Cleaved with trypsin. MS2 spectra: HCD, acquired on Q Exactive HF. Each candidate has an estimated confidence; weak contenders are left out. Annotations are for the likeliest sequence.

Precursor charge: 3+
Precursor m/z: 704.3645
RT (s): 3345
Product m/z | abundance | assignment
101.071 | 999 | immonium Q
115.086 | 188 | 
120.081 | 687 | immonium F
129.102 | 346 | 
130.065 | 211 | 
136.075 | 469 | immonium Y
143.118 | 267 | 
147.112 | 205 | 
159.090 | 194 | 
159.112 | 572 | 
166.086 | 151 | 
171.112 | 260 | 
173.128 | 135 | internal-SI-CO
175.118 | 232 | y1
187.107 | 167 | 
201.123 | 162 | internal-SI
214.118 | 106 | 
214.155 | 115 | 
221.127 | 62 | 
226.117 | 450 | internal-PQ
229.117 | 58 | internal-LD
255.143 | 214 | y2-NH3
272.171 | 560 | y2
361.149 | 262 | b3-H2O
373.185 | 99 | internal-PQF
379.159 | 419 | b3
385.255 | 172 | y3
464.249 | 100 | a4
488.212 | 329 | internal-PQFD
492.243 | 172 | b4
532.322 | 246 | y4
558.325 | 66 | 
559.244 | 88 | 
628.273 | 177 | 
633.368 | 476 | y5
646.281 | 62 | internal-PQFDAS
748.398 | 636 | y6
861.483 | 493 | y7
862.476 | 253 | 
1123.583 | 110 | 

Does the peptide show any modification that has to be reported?
No, none.

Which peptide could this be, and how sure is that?
YSQIPQFDASILDTFIPR (0.99)

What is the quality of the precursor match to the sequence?
A theoretical m/z of 704.3651 puts the error at -0.9 ppm.